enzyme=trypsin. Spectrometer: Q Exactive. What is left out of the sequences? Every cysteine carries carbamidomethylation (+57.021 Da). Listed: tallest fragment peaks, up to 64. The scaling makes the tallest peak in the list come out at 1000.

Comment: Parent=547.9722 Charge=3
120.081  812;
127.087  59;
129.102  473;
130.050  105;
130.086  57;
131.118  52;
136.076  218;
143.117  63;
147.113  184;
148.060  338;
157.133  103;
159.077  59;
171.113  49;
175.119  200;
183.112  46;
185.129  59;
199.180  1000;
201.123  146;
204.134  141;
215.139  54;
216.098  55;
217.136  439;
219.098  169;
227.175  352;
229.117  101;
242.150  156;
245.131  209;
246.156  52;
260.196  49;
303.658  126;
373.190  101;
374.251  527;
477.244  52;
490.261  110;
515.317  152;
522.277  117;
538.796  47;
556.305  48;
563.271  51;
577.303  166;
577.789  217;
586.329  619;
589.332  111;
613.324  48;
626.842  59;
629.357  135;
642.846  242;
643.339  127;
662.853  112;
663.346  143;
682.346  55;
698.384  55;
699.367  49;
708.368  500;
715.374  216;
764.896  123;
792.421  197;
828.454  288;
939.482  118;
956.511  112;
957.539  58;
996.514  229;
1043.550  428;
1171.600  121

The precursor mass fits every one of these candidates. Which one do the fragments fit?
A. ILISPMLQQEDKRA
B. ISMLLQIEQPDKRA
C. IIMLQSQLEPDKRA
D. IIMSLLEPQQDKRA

The answer is C.

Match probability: 0.99
Peaks accounted for: 246.156 = y2 | 374.251 = y3 | 586.329 = y5 | 715.374 = y6 | 828.454 = y7 | 956.511 = y8 | 1043.550 = y9 | 522.277 = y9++ | 1171.600 = y10 | 642.846 = y11++ | 708.368 = y12++ | 227.175 = b2 | 939.482 = y8-NH3 | 577.303 = y10-H2O++ | 577.789 = y10-NH3++ | 699.367 = y12-H2O++ | 199.180 = a2 | 216.098 = QS internal | 217.136 = IM-CO internal | 242.150 = LQ internal | 245.131 = IM internal | 373.190 = MLQ internal